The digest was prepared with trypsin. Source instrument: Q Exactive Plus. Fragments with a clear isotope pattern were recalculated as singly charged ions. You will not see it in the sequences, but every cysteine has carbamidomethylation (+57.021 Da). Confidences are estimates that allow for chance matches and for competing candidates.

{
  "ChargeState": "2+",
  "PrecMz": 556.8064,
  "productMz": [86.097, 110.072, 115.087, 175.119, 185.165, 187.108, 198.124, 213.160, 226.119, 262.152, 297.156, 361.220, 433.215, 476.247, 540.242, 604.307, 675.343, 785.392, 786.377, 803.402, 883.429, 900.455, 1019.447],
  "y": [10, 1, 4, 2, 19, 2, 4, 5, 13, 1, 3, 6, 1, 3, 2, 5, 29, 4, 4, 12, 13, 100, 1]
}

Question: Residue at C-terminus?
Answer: Arginine, R.

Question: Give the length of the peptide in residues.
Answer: The peptide has 10 residues.

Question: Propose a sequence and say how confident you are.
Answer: VIPQAQDVSR 0.99

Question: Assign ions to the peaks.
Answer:
- 175.12: y1
- 262.15: y2
- 361.22: y3
- 476.25: y4
- 604.31: y5
- 675.34: y6
- 803.40: y7
- 900.46: y8
- 213.16: b2
- 785.39: y7-18
- 786.38: y7-17
- 883.43: y8-17
- 185.17: a2
- 187.11: internal VS
- 198.12: internal PQ-28
- 226.12: internal PQ
- 297.16: internal PQA
- 540.24: internal PQAQD
- 86.10: imm(L/I)

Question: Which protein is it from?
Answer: Phenylalanine--tRNA ligase beta subunit (pheT, A0A4Q2E862), residues 693 to 702; number of other genes with the same peptide: 1.

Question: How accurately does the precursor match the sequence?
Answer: Theoretical m/z = 556.8066, thus error = -0.3 ppm.

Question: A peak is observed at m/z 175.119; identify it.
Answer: m/z 175.119 represents y1, namely the last residue (R), charge 1+.